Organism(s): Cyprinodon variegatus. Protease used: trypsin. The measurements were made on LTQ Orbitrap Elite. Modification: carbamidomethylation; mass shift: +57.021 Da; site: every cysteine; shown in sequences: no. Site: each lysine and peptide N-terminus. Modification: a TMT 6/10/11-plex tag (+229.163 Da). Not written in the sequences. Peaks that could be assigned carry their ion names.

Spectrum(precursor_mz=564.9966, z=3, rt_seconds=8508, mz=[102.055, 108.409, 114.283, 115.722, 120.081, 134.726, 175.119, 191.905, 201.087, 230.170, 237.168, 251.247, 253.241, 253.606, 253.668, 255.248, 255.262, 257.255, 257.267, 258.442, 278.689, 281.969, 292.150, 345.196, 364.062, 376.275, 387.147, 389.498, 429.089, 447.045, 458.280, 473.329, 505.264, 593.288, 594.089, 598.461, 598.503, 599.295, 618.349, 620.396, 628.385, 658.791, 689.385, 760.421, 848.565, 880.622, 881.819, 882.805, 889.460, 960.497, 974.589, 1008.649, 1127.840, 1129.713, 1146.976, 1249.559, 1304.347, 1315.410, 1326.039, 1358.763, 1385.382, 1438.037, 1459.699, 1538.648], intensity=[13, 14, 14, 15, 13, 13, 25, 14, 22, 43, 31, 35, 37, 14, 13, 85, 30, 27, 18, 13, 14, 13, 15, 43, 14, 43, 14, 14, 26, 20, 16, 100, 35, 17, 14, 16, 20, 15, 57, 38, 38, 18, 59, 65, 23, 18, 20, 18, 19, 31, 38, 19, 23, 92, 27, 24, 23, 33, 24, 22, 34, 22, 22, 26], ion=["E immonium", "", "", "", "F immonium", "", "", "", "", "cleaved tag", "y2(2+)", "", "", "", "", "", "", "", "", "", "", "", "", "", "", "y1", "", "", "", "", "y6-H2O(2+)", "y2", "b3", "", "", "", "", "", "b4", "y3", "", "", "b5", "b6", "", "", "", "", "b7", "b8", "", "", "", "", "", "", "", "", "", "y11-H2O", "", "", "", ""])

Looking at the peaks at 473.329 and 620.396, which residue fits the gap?
A difference of 147.067 is observed; it matches phenylalanine (F), residue mass 147.068.

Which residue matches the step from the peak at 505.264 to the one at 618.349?
The observed gap, 113.085, agrees with the residue mass of leucine or isoleucine (L/I), 113.084.

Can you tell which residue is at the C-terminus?
It is lysine (K).

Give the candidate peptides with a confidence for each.
1. SGMLAAEAIFPK - secure, 99%

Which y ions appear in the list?
y1, y2 and y3.

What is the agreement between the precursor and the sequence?
The m/z should be 564.9968 in theory, so the error is -0.4 ppm.